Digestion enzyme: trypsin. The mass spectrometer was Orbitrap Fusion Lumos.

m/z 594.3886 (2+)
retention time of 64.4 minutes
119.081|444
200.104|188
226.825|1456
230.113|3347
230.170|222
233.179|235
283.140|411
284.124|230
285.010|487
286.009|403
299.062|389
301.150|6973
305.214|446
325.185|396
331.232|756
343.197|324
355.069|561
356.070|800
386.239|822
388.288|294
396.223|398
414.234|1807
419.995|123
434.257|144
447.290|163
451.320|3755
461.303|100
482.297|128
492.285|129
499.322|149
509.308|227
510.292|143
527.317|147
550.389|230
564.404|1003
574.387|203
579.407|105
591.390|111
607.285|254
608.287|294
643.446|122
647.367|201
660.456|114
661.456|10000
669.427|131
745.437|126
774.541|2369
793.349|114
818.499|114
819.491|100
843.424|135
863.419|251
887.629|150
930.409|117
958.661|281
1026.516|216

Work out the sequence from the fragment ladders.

Precursor record: m/z 594.3886 | charge 2+ | neutral mass 1186.763 Da.

Stepping through the y ions from the C-terminus, beginning from water plus a proton (19.018):
y1 451.320: +432.302 = K(+304.21)
y2 564.404: +113.084 = L/I
y3 661.456: +97.052 = P
y4 774.541: +113.085 = L/I
y5 887.629: +113.088 = L/I
y6 958.661: +71.032 = A
Between the last y ion and the whole peptide (MH+): 229.11 = a gap (could be Q + T, in either order)

Take a proton (1.007) as the start and read the b series from the N-terminus:
b2 230.113: +229.106 = a gap (could be Q + T, in either order)
b3 301.150: +71.037 = A
b4 414.234: +113.084 = L/I
b5 527.317: +113.083 = L/I
From the last b ion to the whole peptide (MH+, less water): 642.44 = a gap of unknown composition

Partial sequence: <gap 229.106>ALLPLK[TMTpro]. I and L are not distinguished.

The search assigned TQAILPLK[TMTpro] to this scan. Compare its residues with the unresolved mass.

TQ weighs 229.106, for the gap of 229.106.
The peptide's calculated mass is 1186.761 Da.

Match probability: 0.99
Annotation:
y1: 451.32
y2: 564.40
y3: 661.46
y4: 774.54
y5: 887.63
y6: 958.66
b2: 230.11
b3: 301.15
b4: 414.23
b5: 527.32
y3-H2O: 643.45
b3-H2O: 283.14
b3-NH3: 284.12
b4-H2O: 396.22
b5-H2O: 509.31
b5-NH3: 510.29
a4: 386.24
a5: 499.32
internal-QA: 200.10
whole tag: 305.21